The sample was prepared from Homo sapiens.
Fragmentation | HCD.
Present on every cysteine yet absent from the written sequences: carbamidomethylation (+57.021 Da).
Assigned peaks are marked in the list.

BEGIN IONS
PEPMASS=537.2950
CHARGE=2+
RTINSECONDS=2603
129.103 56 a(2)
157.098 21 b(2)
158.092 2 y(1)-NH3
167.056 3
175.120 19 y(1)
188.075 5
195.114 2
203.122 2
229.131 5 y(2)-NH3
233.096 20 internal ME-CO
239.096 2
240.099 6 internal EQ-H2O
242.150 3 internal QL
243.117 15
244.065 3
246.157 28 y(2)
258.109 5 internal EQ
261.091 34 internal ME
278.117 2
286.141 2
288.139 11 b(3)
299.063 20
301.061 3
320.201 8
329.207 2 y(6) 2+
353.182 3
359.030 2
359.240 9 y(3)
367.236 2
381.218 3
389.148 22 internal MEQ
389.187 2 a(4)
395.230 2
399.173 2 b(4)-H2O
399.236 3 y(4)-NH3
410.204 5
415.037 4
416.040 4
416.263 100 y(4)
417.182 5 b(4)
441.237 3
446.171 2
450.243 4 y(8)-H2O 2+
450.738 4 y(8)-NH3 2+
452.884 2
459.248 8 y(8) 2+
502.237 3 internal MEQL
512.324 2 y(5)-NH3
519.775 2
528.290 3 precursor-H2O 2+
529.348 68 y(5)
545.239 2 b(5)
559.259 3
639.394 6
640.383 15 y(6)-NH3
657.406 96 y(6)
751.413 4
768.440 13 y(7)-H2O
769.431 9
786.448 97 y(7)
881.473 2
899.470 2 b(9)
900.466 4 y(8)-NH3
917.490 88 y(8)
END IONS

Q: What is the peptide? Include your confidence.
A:
  GVMEQLGIAR [99%]

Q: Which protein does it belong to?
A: Neuroendocrine protein 7B2 (SCG5, P05408), residues 46 to 55.

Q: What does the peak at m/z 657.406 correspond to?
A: Ion y(6) is the peak at m/z 657.406: the last 6 residues (QLGIAR), charge 1+.

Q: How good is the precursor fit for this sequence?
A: The m/z should be 537.2922 in theory, so the error is +5.1 ppm.

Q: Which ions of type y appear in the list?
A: y1, y2, y3, y4, y5, y6, y7 and y8.